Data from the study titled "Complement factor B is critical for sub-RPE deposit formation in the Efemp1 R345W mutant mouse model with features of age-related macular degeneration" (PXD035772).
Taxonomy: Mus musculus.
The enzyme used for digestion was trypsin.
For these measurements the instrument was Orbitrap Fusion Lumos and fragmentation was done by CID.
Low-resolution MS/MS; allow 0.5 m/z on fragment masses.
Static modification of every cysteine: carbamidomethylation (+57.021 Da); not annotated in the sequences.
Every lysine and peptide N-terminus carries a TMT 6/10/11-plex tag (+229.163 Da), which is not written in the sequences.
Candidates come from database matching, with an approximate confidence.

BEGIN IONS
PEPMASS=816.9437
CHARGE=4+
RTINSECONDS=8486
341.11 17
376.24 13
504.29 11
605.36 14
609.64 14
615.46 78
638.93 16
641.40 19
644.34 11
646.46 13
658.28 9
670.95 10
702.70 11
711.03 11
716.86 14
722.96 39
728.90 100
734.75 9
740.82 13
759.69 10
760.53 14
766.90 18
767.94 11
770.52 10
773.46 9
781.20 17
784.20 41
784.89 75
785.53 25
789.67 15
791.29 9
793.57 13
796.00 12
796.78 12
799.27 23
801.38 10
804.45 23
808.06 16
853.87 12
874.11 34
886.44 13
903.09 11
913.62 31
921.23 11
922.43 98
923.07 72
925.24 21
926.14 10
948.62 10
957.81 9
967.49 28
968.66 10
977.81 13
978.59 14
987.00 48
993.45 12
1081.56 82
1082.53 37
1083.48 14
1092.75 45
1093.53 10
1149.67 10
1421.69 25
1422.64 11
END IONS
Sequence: AIQVYYNPDQPPKPGM(ox)IDSATQK
Assignment confidence: confident, 98%
Also possible: -
PTMs: oxidation on M16
Chemical formula: C138[13C]12H237N32[15N]3O43S
Monoisotopic mass: 3263.7469 Da
Matched intensity: 50%
Source protein: Fibrinogen gamma chain (Fgg, Q8VCM7)
Taxon: Mus musculus
Matched peaks: 728.90 is y16 3+ | 922.43 is y13 2+ | 1081.56 is b7 | 615.46 is y13 3+ | 987.00 is b13 2+ or y14 2+ | 1092.75 is y16 2+ | 1082.53 is b7 iso1 | 874.11 is y12 2+ | 913.62 is y13-H2O 2+ | 967.49 is b6 | 1421.69 is b10 | 804.45 is b5 | 641.40 is b4 | 766.90 is y17 3+ | 605.36 is y3 | 376.24 is y1 | 1422.64 is b10 iso1 | 504.29 is y2 | 968.66 is b6 iso1 | 1149.67 is y17 2+